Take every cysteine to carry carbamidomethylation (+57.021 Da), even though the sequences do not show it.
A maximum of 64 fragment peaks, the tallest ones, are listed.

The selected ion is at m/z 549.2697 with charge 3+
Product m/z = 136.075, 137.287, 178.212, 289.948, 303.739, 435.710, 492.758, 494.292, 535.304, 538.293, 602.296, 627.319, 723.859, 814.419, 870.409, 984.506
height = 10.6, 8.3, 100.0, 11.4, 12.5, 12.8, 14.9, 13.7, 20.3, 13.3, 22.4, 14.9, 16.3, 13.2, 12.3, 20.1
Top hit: AEK[GG]GLYNEHTVDR, probable
Mods: a diglycine remnant of ubiquitin on K3
Elemental formula: C69H108N22O25
Calculated monoisotopic mass: 1644.7856 Da
Explained intensity: 23%
Protein match: RNA demethylase ALKBH5 (ALKBH5, Q6P6C2)
Protein's organism: Homo sapiens
Order not shown by the fragments: A1-K3, G4-Y6, N7-E8, H9-R13
Interpreted peaks: y_10++ at 602.296, y_5 at 627.319, y_7++ at 435.710, y_7 at 870.409, imm(Y) at 136.075

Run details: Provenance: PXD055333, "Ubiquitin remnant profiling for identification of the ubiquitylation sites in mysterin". The sample was prepared from Homo sapiens. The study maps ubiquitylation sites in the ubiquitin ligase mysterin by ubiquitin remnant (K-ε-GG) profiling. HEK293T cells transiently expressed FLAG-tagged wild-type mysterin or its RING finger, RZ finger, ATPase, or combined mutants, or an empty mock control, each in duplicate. Proteolysis: trypsin. MS/MS on Orbitrap Fusion Lumos, fragmentation by HCD.